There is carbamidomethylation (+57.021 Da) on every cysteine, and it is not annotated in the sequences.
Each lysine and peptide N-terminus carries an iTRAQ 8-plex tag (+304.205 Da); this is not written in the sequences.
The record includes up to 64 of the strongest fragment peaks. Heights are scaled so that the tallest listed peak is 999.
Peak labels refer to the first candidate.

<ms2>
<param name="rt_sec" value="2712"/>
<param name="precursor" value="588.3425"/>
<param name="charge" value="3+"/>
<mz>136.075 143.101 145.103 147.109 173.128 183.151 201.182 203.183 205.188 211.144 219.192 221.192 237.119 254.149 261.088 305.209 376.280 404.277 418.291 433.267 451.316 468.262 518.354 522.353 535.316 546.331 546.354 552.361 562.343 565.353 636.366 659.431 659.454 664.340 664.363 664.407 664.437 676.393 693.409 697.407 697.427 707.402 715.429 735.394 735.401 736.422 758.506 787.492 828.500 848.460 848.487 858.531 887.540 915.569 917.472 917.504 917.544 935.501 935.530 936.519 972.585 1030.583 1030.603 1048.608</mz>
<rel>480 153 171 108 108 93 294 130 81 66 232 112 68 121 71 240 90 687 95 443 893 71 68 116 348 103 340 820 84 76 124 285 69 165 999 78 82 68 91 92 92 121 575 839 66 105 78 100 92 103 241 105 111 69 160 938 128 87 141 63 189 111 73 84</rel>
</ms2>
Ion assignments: 136.075 imm Y, 261.088 int(ME), 376.280 a1, 404.277 b1, 451.316 y1, 535.316 b2, 552.361 y2, 636.366 a3, 664.363 b3, 697.427 y3-H2O, 707.402 a4, 715.429 y3, 735.401 b4, 828.500 y4, 848.487 b5, 917.504 b6-H2O, 935.530 b6, 1030.583 b7-H2O, 1048.608 b7
Match: VMEALSLYTK
Confidence: confident
Molecular formula: C66[13C]14H135N17[15N]2O22S | Monoisotopic mass: 1762.0160 Da | Error: -5.9 ppm | Cleavages seen: 9 of 9 | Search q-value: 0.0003 | Protein match: Signal transducing adapter molecule 1 (Stam, P70297) | Protein positions: 364-373 | Organism: Mus musculus

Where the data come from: Taxon: Mus musculus. Recorded for this sample: material: cultured fibroblast cells; time: 24 h treatment; medium: DMEM with 10% fetal bovine serum; mixed in run: normal NIH-3T3 and Ras-transformed NIH-3T3 cells treated with vehicle (DMSO), geldanamycin, PU-H71 or pochoxime A. The digest was prepared with trypsin. Instrument: TripleTOF 5600.